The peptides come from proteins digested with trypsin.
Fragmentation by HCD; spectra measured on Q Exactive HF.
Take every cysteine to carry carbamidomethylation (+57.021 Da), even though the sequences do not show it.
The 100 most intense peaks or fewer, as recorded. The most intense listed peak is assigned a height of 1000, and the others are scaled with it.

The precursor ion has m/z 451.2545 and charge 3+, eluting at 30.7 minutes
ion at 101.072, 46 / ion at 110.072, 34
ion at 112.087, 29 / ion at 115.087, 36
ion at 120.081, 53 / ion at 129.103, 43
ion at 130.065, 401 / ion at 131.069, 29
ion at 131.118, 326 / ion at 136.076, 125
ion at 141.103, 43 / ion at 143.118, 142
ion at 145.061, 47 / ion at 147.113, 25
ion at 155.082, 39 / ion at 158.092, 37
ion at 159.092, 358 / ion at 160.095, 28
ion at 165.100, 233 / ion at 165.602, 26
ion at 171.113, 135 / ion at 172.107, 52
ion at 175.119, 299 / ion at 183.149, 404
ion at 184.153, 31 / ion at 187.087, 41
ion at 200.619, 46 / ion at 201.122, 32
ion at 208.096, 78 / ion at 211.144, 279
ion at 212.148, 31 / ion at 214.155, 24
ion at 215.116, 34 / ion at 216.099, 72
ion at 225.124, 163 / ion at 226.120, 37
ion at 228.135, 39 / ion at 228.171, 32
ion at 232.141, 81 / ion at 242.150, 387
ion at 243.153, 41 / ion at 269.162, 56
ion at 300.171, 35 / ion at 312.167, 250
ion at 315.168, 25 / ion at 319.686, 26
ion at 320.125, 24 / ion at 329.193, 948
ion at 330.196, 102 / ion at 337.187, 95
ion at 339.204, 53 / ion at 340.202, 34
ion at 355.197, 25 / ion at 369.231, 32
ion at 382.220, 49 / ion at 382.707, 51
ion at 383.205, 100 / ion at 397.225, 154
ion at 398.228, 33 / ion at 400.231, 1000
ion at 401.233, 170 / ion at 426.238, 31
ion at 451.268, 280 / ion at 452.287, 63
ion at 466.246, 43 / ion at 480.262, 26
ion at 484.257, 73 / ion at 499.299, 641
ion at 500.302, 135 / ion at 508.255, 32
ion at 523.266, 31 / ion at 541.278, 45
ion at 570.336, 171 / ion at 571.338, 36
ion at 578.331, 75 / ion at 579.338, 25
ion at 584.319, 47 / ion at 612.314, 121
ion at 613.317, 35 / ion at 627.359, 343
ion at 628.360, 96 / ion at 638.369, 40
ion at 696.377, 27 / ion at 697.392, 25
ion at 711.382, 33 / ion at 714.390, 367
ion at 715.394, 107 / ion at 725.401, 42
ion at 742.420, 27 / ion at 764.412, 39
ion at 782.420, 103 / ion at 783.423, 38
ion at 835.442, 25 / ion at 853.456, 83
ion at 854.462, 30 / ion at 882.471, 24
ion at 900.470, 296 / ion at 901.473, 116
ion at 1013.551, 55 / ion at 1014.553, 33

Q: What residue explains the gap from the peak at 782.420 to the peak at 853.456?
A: Difference 71.036, in line with alanine (A) (residue mass 71.037).

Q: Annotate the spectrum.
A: y1 (175.119), y2 (232.141), y3 (329.193), y3++ (165.100), y4 (400.231), y4++ (200.619), y5 (499.299), y6 (570.336), y7 (627.359), y8 (714.390), y9 (900.470), y10 (1013.551), b2 (242.150), b3 (339.204), b5 (638.369), b6 (725.401), b7 (782.420), b8 (853.456), y1-NH3 (158.092), y2-NH3 (215.116), y3-NH3 (312.167), y4-H2O (382.220), y4-NH3 (383.205), y8-H2O (696.377), b2-NH3 (225.124), b7-H2O (764.412), b8-H2O (835.442), a2 (214.155), internal AV-CO (143.118), internal SG (145.061), internal PG (155.082), internal AV (171.113), internal PL-CO (183.149), internal PL (211.144), internal SGA (216.099), internal QP (226.120), internal GAV (228.135), internal LW (300.171), internal SGAV (315.168), internal PLW (397.225), internal PLWS (484.257), internal PLWSG (541.278), internal PLWSGA (612.314), immonium Q (101.072), immonium R-NH3 (112.087), immonium W (159.092), immonium W iso1 (160.095), y3++ iso1 (165.602), internal PL-CO iso1 (184.153), internal PL iso1 (212.148), b2 iso1 (243.153), y3 iso1 (330.196), internal PLW iso1 (398.228), y4 iso1 (401.233), y5 iso1 (500.302), y6 iso1 (571.338), internal PLWSGA iso1 (613.317), y7 iso1 (628.360), y8 iso1 (715.394), b7 iso1 (783.423), b8 iso1 (854.462), y9 iso1 (901.473), y10 iso1 (1014.553)

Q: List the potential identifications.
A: LQPLWSGAVAPGR
P(correct): 99%